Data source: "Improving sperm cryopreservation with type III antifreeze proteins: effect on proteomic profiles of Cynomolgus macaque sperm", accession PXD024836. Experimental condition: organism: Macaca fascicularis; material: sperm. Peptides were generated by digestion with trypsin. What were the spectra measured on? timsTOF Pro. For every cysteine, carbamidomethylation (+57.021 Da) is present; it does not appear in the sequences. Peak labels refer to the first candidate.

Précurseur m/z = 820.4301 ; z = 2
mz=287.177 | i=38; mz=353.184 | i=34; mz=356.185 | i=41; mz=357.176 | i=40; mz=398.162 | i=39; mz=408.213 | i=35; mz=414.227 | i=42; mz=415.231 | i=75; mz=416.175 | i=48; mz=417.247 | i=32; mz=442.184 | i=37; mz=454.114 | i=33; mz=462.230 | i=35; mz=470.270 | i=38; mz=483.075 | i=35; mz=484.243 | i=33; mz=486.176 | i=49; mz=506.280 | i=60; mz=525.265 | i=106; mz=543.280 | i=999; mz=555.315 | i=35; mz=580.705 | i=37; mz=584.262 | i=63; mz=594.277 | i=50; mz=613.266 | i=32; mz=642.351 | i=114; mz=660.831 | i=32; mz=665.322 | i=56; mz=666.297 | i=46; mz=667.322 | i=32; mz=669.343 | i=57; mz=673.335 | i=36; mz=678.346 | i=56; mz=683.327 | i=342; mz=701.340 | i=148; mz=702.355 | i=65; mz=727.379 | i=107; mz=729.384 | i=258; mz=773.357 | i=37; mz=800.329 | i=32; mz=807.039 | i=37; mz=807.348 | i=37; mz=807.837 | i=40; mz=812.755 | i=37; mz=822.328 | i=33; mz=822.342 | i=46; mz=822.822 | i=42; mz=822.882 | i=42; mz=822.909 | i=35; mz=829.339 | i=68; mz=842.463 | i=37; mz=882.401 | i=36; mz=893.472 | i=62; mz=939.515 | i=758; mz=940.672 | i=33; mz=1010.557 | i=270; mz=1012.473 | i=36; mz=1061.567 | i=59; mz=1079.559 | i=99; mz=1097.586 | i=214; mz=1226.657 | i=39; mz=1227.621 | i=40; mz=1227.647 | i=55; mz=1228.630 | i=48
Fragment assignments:
642.351 → y6
729.384 → y7 +S
842.463 → y8 +L
939.515 → y9 +P
470.270 → y9++
1010.557 → y10 +A
727.379 → y14++
414.227 → b4
543.280 → b5 +E
701.340 → b7 +SA
1097.586 → b11
669.343 → y13-NH3++
525.265 → b5-H2O
613.266 → b6-NH3
683.327 → b7-H2O
893.472 → b9-H2O
1079.559 → b11-H2O
357.176 → int(VQE)
416.175 → int(QESA)
Sequences that fit: {"VSVQESAPLSVPSSPR": "99%"}
Mods: none
Elemental formula: C70H118N20O25
Precursor error: -7.3 ppm
Explained intensity: 66%
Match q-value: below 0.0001
Measured neutral mass: 1638.846 Da
Order not shown by the fragments: V1-S2, V3-Q4, P12-R16